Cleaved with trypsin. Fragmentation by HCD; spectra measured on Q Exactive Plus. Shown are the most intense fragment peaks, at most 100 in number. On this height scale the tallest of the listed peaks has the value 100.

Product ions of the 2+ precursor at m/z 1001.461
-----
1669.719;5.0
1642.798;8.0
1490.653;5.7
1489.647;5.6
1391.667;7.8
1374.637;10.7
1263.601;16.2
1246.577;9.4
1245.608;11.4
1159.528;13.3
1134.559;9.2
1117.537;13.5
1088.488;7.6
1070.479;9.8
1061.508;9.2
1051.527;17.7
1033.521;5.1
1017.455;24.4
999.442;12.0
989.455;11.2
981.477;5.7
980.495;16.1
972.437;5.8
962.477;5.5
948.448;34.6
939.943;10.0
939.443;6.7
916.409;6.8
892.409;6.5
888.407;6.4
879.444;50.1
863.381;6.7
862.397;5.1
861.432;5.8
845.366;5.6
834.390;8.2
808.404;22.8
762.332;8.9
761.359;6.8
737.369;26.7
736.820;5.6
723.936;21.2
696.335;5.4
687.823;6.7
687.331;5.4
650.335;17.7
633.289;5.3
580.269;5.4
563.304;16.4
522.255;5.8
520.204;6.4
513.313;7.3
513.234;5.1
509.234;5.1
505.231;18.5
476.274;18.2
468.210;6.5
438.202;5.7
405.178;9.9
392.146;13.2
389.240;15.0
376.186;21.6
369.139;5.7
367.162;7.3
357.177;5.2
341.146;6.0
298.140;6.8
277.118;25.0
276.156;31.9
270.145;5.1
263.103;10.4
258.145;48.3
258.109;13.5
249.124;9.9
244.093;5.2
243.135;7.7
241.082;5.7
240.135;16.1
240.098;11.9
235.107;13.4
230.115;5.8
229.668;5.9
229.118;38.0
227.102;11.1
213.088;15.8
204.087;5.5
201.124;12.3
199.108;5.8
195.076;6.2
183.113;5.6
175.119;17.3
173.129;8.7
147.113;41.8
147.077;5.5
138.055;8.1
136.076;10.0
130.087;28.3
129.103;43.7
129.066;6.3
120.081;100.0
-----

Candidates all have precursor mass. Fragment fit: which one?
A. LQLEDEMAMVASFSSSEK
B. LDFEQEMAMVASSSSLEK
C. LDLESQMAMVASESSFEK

LDFEQEMAMVASSSSLEK, labeled B. The counts of b and y ions that match are 2 for A, 13 for B and 4 for C.

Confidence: 0.99
Ion assignments:
147.113: y1
276.156: y2
389.240: y3
476.274: y4
563.304: y5
650.335: y6
737.369: y7
808.404: y8
229.118: b2
376.186: b3
505.231: b4
633.289: b5
762.332: b6
129.103: y1-H2O
130.087: y1-NH3
258.145: y2-H2O
201.124: a2
392.146: internal DFE
405.178: internal FEQ
520.204: internal DFEQ
120.081: immonium F